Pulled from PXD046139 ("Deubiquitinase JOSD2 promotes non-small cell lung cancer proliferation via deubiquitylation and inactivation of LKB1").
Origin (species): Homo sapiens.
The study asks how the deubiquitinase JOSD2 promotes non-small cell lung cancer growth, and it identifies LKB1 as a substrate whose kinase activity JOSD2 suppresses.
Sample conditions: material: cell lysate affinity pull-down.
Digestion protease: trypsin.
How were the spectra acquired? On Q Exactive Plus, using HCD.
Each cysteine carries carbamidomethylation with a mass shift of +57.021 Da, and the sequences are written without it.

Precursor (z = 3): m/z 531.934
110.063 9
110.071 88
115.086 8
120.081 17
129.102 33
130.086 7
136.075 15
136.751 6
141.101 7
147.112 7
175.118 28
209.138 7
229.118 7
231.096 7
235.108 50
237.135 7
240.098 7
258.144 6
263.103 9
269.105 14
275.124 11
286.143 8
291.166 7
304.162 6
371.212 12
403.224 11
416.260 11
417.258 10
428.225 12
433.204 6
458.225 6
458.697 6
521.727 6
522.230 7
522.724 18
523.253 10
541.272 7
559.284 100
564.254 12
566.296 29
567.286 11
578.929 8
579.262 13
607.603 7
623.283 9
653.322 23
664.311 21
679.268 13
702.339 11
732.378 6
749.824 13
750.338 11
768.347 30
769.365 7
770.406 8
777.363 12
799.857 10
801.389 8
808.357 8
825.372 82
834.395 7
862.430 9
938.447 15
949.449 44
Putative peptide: KQTGSGPLGN[Deamidated]SYVER (very high, 99%)
Modifications: deamidation on N10; Chemical formula: C67H108N20O25; Bonds covered: 9 of 14; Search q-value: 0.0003; From protein: Death domain-associated protein 6 (DAXX, Q9UER7); Residues: 637-651; Protein's organism: Homo sapiens; Observed mass: 1592.780 Da; Residues the ladder does not order: K1-G6
Ions assigned: b2-H2O 2+ = 120.081, immonium Y = 136.075, y1 = 175.118, y2 = 304.162, y3 = 403.224, b6-H2O = 541.272, b6 = 559.284, y4 = 566.296, y5 = 653.322, y6-H2O = 750.338, y6 = 768.347, y7-NH3 = 808.357, y7 = 825.372, y8 = 938.447